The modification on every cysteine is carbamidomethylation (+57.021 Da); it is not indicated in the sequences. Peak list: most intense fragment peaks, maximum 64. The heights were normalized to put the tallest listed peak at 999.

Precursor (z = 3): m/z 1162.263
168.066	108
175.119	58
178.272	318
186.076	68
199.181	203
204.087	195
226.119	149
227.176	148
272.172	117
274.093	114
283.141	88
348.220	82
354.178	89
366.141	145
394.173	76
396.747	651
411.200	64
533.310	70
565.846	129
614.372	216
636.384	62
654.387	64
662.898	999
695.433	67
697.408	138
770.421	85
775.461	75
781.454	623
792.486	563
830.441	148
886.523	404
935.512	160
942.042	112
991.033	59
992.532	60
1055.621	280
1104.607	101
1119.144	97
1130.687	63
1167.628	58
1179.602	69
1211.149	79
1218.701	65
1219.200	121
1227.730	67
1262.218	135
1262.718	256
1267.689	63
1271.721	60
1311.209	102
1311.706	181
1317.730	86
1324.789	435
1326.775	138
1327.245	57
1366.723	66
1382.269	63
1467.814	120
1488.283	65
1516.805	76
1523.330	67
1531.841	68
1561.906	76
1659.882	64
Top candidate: ILEGPQQSLSGS[Phospho]PLQPIPAS[Phospho]PPPQIPPGLRPR (confidence 95%)
Modifications: phosphorylation on S12 and phosphorylation on S20; Chemical formula: C150H248N42O49P2; Theoretical neutral mass: 3483.7681 Da; Matched intensity: 71%; Backbone bonds with an ion: 11 of 31; Neutral mass: 3483.767 Da; Order taken from the database: E3-S12, P13-Q15, P16-I17, P18-S20, P23-I25, P27-R30
Assignments: y1 (175.119); y2 (272.172); y6 (695.433); y6^2 (348.220); y7 (792.486); y7^2 (396.747); y10 (1130.687); y10^2 (565.846); y11 (1227.730); y11^2 (614.372); y12 (1324.789); y12^2 (662.898); y15 (1659.882); y15^2 (830.441); y17^2 (935.512); y20^2 (1104.607); b2 (227.176); y7-NH3 (775.461); y12-NH3^2 (654.387); y13-H3PO4^2 (697.408); y15-H3PO4 (1561.906); y15-H3PO4^2 (781.454); y17-H3PO4^2 (886.523); y18-NH3^2 (991.033); y20-H3PO4^2 (1055.621); y22-H3PO4^2 (1167.628); y23-H3PO4^2 (1211.149); y24-H3PO4^2 (1267.689); y25-H3PO4^2 (1311.209); b12-H3PO4 (1179.602); a2 (199.181); internal-PQ (226.119); internal-GPQ (283.141); internal-PQQ (354.178); internal-GPQQ (411.200); internal-PPPQI (533.310); y25-H3PO4^2 isotope (1311.706)

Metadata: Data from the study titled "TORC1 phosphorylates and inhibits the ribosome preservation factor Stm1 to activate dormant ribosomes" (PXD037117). Species listed for the study: Saccharomyces cerevisiae and Homo sapiens. Experimental condition: extract: phosphopeptides (Fe(III)-IMAC enrichment). The measurements were made on Orbitrap Fusion Lumos.